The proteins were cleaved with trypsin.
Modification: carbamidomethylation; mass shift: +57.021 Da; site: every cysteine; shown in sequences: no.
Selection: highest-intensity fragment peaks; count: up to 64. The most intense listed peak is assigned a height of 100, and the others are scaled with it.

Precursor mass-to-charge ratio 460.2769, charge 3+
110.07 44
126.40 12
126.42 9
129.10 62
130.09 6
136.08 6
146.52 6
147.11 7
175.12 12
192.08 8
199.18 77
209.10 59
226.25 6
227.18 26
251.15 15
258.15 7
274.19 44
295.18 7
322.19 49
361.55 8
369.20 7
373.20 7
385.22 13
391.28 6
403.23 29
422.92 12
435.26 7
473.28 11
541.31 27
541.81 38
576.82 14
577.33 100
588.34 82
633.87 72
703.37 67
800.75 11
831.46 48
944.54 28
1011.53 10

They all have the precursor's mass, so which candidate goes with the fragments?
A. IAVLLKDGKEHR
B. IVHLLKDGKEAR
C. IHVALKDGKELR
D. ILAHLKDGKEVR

Candidate D. Per candidate, the matched b and y ions number 1 for A, 1 for B, 2 for C and 10 for D.

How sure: confident, 99%
Peak assignments:
- 175.12: y1+
- 274.19: y2+
- 403.23: y3+
- 588.34: y5+
- 703.37: y6+
- 831.46: y7+
- 944.54: y8+
- 541.31: y9++
- 576.82: y10++
- 227.18: b2+
- 385.22: y3-H2O+
- 199.18: a2+
- 209.10: int(AH)
- 251.15: int(HL)
- 258.15: int(KE)
- 322.19: int(LAH)
- 110.07: Imm-H